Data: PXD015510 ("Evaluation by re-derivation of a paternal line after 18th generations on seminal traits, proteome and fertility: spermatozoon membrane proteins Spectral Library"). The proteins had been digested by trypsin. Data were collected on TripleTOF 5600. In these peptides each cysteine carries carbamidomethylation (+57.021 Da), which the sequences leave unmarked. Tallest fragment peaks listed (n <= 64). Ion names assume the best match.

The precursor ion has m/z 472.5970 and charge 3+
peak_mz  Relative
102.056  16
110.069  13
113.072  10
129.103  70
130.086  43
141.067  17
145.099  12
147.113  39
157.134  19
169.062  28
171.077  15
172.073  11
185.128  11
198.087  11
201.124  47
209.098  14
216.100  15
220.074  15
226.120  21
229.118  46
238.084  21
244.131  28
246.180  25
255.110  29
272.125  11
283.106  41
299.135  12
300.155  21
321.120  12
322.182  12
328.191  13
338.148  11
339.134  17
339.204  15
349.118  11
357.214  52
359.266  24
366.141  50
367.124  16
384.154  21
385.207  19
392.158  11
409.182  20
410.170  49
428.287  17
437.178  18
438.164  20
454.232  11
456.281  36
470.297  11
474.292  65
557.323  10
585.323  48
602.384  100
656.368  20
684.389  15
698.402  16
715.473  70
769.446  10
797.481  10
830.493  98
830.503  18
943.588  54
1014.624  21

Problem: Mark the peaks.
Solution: 102.06 (a1), 129.10 (y1-H2O), 130.09 (y1-NH3), 147.11 (y1), 169.06 (b2-H2O), 246.18 (y2), 283.11 (b3-H2O), 300.16 (ALD internal), 357.21 (DIK internal), 359.27 (y3), 384.15 (b4-H2O), 456.28 (y4-H2O), 470.30 (LDIK internal), 474.29 (y4), 602.38 (y5), 715.47 (y6), 830.50 (y7), 943.59 (y8), 1014.62 (y9)

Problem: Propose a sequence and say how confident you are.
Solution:
#1 EGNTALDIKDLVK, secure

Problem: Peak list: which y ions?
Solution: y1, y2, y3, y4, y5, y6, y7, y8 and y9.

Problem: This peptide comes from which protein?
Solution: Calcium-binding tyrosine phosphorylation-regulated protein (CABYR, A0A5F9DF64), residues 49 to 61.

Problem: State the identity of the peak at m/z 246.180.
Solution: It is y2 at m/z 246.180: the last 2 residues (VK), charge 1+.